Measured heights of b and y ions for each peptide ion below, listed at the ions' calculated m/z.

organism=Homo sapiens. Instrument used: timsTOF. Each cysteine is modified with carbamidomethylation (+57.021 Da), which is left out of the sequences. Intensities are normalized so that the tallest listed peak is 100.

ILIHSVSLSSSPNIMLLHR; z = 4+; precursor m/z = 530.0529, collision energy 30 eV
227.175	25	b2
425.262	100	y3
475.787	24	b9²⁺
477.318	18	b4
497.287	38	y8²⁺
538.346	51	y4
540.803	22	y9²⁺
564.350	22	b5
627.835	15	y11²⁺
663.419	9	b6
668.367	22	b13²⁺
669.386	58	y5
750.451	79	b7
782.471	44	y6
863.535	19	b8
896.513	19	y7
993.566	28	y8
1037.599	12	b10

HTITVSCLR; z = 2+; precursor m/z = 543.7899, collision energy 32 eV
288.203	42	y2
535.266	72	y4
552.314	94	b5
634.334	100	y5
735.382	91	y6
848.466	67	y7
949.514	67	y8

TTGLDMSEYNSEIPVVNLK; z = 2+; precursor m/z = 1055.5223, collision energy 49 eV
203.103	65	b2
260.197	62	y2
374.240	34	y3
488.235	76	b5
669.429	36	y6
706.308	100	b7
835.350	43	b8
911.556	27	y8
998.414	13	b9
998.588	49	y9
1275.694	35	y11

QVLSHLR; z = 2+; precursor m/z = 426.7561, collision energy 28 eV
228.134	26	b2
288.203	46	y2
341.218	32	b3
425.262	50	y3
428.250	48	b4
512.294	100	y4
565.309	21	b5
625.378	84	y5

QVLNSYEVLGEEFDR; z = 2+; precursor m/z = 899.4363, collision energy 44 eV
341.218	55	b3
437.214	86	y3
455.261	17	b4
542.293	31	b5
566.257	63	y4
695.299	23	y5
752.321	56	y6
834.399	42	b7
865.405	56	y7
933.468	53	b8
964.473	21	y8
1093.516	100	y9
1256.579	35	y10
1343.611	18	y11
1570.738	30	y13

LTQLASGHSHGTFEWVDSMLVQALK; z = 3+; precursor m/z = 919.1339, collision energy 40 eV
215.139	57	b2
516.765	51	b10²⁺
527.319	19	b5
558.361	40	y5
595.799	24	b12²⁺
669.333	43	b13²⁺
671.445	11	y6
733.855	100	b14²⁺
808.431	7	b8
826.894	40	b15²⁺
876.429	84	b16²⁺
895.463	29	b9
977.458	75	b18²⁺
1004.544	12	y9
1071.526	48	y19²⁺
1089.544	42	b11
1103.613	34	y10
1115.042	18	y20²⁺
1150.560	30	y21²⁺
1207.102	16	y22²⁺
1213.084	64	b22²⁺
1271.131	41	y23²⁺

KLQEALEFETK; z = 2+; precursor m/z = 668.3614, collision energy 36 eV
248.160	92	y2
370.245	69	b3
524.271	100	y4
653.314	51	y5
683.409	76	b6
766.398	57	y6
812.451	40	b7
837.435	59	y7
959.520	69	b8
966.478	28	y8
1088.562	51	b9
1094.536	55	y9
1207.620	53	y10

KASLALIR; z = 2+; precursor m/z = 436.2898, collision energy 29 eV
288.203	35	y2
401.287	40	y3
472.324	44	y4
584.377	15	b6
585.408	36	y5
672.440	96	y6
743.477	100	y7

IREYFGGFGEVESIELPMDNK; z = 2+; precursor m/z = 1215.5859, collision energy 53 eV
261.156	79	y2
507.223	81	y4
604.276	56	y5
709.367	32	b5
717.360	100	y6
823.410	60	b7
846.403	56	y7
1046.519	67	y9

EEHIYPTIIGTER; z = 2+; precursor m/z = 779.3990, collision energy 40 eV
396.151	100	b3
462.231	34	y4
509.235	20	b4
575.315	39	y5
672.299	70	b5
688.399	29	y6
769.352	47	b6
886.499	51	y8
1049.563	62	y9
1162.647	23	y10
1299.706	43	y11